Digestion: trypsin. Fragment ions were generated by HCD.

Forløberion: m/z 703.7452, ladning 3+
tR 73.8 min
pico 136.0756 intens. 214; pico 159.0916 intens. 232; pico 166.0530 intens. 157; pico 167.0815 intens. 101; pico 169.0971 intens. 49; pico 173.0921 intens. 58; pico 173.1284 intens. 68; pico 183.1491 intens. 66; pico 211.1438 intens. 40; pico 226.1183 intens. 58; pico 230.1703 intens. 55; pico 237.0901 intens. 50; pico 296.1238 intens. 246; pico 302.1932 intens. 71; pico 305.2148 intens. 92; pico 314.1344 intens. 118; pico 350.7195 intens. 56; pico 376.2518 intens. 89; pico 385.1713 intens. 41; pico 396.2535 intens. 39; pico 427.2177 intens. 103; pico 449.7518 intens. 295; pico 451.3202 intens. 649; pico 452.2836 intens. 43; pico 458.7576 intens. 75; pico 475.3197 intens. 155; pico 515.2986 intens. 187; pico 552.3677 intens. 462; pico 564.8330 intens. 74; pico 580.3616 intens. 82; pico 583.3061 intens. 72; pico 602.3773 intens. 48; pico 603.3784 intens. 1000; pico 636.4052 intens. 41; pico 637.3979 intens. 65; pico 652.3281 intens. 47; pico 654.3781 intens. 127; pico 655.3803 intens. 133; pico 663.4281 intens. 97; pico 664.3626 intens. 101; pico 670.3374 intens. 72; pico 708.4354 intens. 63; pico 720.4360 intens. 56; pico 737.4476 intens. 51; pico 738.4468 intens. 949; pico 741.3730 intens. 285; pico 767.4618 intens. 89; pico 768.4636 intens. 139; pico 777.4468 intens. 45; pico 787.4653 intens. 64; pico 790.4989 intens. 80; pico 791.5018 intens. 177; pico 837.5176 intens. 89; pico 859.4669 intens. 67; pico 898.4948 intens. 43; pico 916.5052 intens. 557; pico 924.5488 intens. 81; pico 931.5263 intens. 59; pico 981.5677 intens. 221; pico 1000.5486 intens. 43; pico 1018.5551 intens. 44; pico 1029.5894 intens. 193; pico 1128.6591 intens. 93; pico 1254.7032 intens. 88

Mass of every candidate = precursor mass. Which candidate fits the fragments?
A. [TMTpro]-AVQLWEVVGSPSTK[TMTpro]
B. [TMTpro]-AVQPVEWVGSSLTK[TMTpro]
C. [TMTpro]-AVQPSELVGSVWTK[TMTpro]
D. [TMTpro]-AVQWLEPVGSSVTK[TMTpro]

C = [TMTpro]-AVQPSELVGSVWTK[TMTpro]. Ion matches (b and y): 5 for A, 5 for B, 13 for C and 6 for D.

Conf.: high
Labelled peaks: 159.09 (immonium W) | 226.12 (internal QP) | 296.12 (internal PSE-H2O) | 305.21 (tag ion) | 314.13 (internal PSE) | 376.25 (b1) | 427.22 (internal PSEL) | 451.32 (y1) | 475.32 (b2) | 552.37 (y2) | 583.31 (internal PSELVG) | 603.38 (b3) | 720.44 (y3-H2O) | 738.45 (y3) | 787.47 (b5) | 837.52 (y4) | 898.49 (b6-H2O) | 916.51 (b6) | 924.55 (y5) | 981.57 (y6) | 1029.59 (b7) | 1128.66 (b8) | 1254.70 (b10-H2O)